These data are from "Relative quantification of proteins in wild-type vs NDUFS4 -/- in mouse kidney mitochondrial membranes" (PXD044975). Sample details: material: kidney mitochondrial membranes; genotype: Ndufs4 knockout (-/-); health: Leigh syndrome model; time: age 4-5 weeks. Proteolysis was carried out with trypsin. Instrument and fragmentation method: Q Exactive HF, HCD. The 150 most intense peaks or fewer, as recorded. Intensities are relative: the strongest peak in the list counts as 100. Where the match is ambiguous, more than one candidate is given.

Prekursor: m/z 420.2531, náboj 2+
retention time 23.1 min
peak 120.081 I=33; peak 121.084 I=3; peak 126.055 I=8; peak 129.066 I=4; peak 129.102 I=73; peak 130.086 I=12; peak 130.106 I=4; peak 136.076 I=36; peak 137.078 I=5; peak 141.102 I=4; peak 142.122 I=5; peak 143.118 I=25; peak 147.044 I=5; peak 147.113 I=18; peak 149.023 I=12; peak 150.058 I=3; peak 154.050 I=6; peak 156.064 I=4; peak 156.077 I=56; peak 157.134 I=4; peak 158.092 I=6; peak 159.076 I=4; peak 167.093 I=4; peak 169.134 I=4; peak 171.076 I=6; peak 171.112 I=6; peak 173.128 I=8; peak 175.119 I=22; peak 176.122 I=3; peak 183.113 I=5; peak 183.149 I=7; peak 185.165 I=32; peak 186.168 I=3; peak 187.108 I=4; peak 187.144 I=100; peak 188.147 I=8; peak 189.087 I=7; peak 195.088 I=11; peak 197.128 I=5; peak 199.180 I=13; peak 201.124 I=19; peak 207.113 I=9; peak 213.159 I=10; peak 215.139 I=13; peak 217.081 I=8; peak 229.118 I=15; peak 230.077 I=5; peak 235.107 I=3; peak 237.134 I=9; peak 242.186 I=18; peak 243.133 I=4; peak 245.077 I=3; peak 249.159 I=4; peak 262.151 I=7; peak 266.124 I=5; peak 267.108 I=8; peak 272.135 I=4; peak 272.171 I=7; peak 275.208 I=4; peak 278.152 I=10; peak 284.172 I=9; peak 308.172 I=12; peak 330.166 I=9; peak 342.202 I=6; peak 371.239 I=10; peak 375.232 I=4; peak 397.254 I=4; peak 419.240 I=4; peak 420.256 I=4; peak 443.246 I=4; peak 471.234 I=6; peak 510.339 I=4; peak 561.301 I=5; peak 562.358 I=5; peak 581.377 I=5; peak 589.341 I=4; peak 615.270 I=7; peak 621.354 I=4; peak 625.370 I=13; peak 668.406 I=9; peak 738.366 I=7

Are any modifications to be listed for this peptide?
No, there is none to report.

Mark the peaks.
[(156.077, "y(1) +H"), (284.172, "y(2) +K"), (397.254, "y(3) +L"), (510.339, "y(4) +I"), (625.370, "y(5) +D"), (215.139, "b(2) +TL"), (330.166, "b(3) +D"), (443.246, "b(4) +I"), (197.128, "b(2)-H2O"), (187.144, "a(2)"), (420.256, "parent^2"), (342.202, "internal LDI"), (188.147, "a(2) isotope")]

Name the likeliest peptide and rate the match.
TLDILKH - fairly high, 95%

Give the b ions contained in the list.
b2, b3 and b4.

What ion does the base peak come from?
m/z: 187.144 | Ion: a(2) | Description: the first 2 residues (TL), charge 1+, minus CO

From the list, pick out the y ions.
y1, y2, y3, y4 and y5.

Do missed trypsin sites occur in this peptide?
Missed after K6; count 1.